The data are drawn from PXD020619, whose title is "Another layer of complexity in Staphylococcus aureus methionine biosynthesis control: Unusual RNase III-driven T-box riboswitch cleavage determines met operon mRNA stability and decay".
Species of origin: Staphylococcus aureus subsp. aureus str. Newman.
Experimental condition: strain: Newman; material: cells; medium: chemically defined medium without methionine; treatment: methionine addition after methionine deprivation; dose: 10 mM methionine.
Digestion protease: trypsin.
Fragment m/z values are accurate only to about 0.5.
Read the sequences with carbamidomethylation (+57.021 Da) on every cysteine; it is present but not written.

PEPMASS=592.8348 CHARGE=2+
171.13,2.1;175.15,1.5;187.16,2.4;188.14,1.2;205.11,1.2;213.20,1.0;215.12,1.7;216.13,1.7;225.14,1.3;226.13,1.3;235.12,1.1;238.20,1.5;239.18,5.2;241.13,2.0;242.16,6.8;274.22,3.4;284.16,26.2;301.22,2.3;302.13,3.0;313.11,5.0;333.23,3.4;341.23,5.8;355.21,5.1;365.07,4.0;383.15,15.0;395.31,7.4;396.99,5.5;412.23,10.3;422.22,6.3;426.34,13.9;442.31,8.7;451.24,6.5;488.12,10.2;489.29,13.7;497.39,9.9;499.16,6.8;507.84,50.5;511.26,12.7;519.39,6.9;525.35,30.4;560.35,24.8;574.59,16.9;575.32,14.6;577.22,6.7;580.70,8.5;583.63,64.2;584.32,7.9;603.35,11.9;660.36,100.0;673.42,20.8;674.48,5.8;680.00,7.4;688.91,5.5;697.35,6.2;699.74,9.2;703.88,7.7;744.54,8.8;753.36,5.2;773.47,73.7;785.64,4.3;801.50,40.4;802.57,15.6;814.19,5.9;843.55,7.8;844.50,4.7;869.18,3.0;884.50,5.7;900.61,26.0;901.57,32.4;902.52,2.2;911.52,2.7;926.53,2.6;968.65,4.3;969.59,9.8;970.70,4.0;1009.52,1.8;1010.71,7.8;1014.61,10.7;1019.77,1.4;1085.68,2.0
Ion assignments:
ion	m/z
b2+	171.13
y1+	175.15
y2+	274.22
b3+	284.16
y3-H2O+	355.21
b4-NH3+	395.31
b4+	412.23
y8-H2O++	442.31
y8++	451.24
a5+	497.39
y9++	507.84
b5+	525.35
precursor-H2O++	583.63
y5+	603.35
y6+	660.36
b7+	697.35
y7+	773.47
y8-NH3+	884.50
y8+	901.57
y8+ iso1	902.52
b9+	911.52
b10+	1010.71
y9+	1014.61
Match: VALQLGDDVVR
ID confidence: 0.99
Alternatives: none found
PTMs: none; Chemical formula: C51H89N15O17; Calculated monoisotopic mass: 1183.6561 Da; Mass error: -0.9 ppm; Matched intensity: 53%; Bonds covered: 8 of 10; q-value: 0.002; Order not shown by the fragments: V1-A2, D8-V9